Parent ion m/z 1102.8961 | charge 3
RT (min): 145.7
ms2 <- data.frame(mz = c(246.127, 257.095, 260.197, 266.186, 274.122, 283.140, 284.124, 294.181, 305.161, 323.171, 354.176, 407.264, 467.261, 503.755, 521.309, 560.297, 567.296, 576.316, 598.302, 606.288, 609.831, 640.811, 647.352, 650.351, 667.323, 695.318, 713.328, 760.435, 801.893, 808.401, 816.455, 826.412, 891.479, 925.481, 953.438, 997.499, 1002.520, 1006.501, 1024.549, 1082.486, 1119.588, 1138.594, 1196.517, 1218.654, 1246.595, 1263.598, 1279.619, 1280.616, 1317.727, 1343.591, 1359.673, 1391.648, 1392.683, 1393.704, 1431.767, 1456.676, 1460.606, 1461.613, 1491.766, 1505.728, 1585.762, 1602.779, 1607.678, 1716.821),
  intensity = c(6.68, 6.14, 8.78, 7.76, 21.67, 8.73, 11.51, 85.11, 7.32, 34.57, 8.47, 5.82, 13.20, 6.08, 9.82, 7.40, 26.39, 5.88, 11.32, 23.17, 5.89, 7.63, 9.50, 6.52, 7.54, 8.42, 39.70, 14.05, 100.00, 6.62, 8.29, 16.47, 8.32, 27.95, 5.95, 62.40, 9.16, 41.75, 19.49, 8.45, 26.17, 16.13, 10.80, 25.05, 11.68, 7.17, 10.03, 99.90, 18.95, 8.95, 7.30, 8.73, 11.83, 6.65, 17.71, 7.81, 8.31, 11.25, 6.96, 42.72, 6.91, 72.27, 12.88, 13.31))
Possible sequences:
1) LC[+57.0215]PPVPGQALMDLVVNPPQPGEPSYENFIK (90%)
Modified residues: carbamidomethylation on C2
Molecular formula: C150H232N36O44S2
Theoretical neutral mass: 3305.6465 Da
Intensity explained: 61%
Bonds covered: 13 of 29
Species: Dicentrarchus labrax
Order not fixed by the main ion series: L1-C2, P3-V5, P6-D12, L13-V14, P18-Q19, P20-E22, P23-Y25, I29-K30
Identified fragments:
801.89  y(14)²⁺
1280.62  y(11)
294.18  int(PPV)
1602.78  y(14)
997.50  y(8)
1505.73  y(13)
323.17  int(PPQ)
567.30  b(5)
606.29  int(PPQPGE)
274.12  b(2)
1716.82  y(15)
467.26  int(PGQAL)
284.12  int(PGE)
598.30  int(PGQALM)
1279.62  b(12)
521.31  y(4)
260.20  y(2)
1391.65  y(12)-NH3
283.14  int(PGQ)
354.18  int(PGQA)
640.81  y(11)²⁺
1263.60  y(11)-NH3
1491.77  b(14)
1585.76  y(14)-NH3
246.13  a(2)
650.35  y(5)
576.32  int(PPVPGQ)
407.26  y(3)

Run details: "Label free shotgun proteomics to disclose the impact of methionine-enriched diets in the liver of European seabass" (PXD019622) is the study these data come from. The sample comes from Dicentrarchus labrax. Sample details: material: liver; time: 85 days of feeding. Enzyme: trypsin. Spectra from Q Exactive.